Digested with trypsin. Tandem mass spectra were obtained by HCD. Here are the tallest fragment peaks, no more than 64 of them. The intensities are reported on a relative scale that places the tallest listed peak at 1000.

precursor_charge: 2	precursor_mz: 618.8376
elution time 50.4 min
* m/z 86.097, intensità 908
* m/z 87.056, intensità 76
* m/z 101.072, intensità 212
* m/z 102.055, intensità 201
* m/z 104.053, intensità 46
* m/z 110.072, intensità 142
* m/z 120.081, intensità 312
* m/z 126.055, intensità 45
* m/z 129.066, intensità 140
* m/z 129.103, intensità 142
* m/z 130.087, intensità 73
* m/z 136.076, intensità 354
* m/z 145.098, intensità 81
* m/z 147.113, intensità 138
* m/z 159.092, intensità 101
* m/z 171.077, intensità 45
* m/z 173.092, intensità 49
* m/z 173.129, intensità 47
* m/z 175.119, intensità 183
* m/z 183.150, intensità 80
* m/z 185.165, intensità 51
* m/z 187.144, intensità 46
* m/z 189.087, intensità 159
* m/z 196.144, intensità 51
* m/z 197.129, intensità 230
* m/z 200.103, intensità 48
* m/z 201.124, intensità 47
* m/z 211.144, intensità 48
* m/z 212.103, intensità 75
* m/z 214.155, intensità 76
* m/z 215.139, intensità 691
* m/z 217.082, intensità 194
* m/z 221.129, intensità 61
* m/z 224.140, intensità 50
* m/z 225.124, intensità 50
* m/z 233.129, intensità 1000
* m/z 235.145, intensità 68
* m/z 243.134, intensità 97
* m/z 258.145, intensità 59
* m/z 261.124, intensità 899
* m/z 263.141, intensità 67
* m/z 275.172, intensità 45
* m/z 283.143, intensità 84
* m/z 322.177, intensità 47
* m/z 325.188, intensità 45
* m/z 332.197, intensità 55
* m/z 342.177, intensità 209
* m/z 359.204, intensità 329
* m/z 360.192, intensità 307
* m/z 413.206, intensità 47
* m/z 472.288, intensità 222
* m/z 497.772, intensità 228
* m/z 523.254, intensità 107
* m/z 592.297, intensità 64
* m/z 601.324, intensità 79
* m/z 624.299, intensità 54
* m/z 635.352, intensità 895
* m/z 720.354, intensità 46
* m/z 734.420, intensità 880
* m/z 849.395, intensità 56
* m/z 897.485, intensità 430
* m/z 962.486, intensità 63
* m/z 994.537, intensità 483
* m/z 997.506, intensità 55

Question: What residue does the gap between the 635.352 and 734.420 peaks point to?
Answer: The distance between the peaks is 99.068, which fits the residue mass of valine (V), 99.068.

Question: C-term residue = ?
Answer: R, that is, arginine.

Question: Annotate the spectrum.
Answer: 175.119 -> y1; 359.204 -> y3; 472.288 -> y4; 635.352 -> y5; 734.420 -> y6; 897.485 -> y7; 994.537 -> y8; 497.772 -> y8(2+); 243.134 -> b2; 342.177 -> y3-17; 225.124 -> b2-18; 322.177 -> b3-18; 102.055 -> a1; 215.139 -> a2; 183.150 -> int(IP-28); 211.144 -> int(IP); 233.129 -> int(PY-28); 235.145 -> int(YV-28); 261.124 -> int(PY); 263.141 -> int(YV); 360.192 -> int(PYV); 523.254 -> int(PYVY); 86.097 -> immonium L/I; 136.076 -> immonium Y

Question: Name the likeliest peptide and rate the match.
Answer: EIPYVYIPSR
Est. probability: 99%
Lower-ranked matches: none

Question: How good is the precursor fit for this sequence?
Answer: Calculated m/z 618.8348 implies an error of +4.5 ppm.

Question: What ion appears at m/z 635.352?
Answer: m/z 635.352 is assigned as y5, that is, the last 5 residues (YIPSR), charge 1+.

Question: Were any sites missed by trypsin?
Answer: None present.

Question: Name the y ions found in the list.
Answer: y1, y3, y4, y5, y6, y7 and y8.